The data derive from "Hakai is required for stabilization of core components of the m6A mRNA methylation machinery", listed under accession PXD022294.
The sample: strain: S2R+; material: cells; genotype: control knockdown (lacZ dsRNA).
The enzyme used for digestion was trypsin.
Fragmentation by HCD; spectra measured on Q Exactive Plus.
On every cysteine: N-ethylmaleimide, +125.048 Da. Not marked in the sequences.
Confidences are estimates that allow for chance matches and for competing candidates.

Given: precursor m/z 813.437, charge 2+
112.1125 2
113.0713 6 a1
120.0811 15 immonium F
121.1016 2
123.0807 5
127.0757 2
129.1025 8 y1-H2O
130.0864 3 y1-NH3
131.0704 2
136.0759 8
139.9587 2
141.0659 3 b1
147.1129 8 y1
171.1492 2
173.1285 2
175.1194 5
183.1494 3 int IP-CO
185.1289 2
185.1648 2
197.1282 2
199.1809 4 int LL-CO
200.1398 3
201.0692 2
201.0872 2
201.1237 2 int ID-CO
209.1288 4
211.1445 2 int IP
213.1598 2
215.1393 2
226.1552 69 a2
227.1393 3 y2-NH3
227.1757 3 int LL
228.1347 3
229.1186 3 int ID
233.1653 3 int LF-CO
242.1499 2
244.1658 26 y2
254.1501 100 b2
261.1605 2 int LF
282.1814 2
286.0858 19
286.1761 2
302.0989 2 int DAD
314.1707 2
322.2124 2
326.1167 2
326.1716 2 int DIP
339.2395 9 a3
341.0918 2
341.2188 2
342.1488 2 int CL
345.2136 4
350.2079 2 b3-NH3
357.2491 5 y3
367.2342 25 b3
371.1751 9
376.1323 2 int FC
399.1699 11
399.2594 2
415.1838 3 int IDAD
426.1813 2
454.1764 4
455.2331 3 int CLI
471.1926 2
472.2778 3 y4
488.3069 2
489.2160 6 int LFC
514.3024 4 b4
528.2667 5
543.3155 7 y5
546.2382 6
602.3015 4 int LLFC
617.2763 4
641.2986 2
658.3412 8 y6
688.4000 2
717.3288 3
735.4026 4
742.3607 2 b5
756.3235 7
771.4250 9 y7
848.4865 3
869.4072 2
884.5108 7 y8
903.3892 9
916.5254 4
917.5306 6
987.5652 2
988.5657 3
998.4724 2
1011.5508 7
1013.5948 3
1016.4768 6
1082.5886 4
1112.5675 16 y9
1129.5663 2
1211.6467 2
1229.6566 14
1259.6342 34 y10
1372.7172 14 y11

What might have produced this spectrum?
{"[+26.0157]-NLLFCLIDADIPK": "90%"}

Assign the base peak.
m/z 254.1501 represents b2, namely the first 2 residues (NL), charge 1+.

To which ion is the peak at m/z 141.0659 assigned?
It is b1 at m/z 141.0659: the first residue (N), charge 1+.

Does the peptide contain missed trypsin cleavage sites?
None.